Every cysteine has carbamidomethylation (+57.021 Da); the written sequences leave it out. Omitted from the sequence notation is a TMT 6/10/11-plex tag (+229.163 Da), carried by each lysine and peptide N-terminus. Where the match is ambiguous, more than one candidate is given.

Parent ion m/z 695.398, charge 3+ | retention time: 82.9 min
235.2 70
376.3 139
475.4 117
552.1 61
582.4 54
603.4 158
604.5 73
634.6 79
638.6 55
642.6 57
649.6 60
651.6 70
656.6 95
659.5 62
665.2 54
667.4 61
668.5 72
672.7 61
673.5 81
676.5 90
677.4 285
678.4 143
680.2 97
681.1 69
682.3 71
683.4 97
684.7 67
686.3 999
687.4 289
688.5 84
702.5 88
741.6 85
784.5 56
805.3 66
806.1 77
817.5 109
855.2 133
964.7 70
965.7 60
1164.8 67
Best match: IEVDPHSLFDVQVK - almost certain, 99%
PTMs: only the fixed ones
Elemental formula: C90[13C]8H156N20[15N]2O27
Calculated monoisotopic mass: 2083.1719 Da
Explained intensity: 58%
Backbone bonds with an ion: 9 of 13
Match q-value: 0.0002
Stretches of unproven order: I1-D4, S7-L8
Fragment ions:
235.2 70 unknown
376.3 139 y1
475.4 117 y2
552.1 61 unknown
582.4 54 unknown
603.4 158 y3
604.5 73 y3 13C
634.6 79 b9++
638.6 55 unknown
642.6 57 y9-H2O++
649.6 60 unknown
651.6 70 y9++
656.6 95 unknown
659.5 62 unknown
665.2 54 unknown
667.4 61 unknown
668.5 72 b4-H2O
672.7 61 unknown
673.5 81 unknown
676.5 90 unknown
677.4 285 unknown
678.4 143 unknown
680.2 97 unknown
681.1 69 unknown
682.3 71 unknown
683.4 97 unknown
684.7 67 unknown
686.3 999 b4
687.4 289 b4 13C
688.5 84 unknown
702.5 88 y4
741.6 85 b11++
784.5 56 unknown
805.3 66 b12++
806.1 77 unknown
817.5 109 y5
855.2 133 b13++
964.7 70 y6
965.7 60 unknown
1164.8 67 y8

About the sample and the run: Sampled organism(s): Synechococcus elongatus PCC 7942 = FACHB-805. Sample details: strain: PCC 7942; time: dawn; extract: soluble supernatant fraction. The proteins underwent trypsin digestion. Instrument and fragmentation method: Orbitrap Fusion Lumos, CID. Low-resolution MS/MS; allow 0.5 m/z on fragment masses.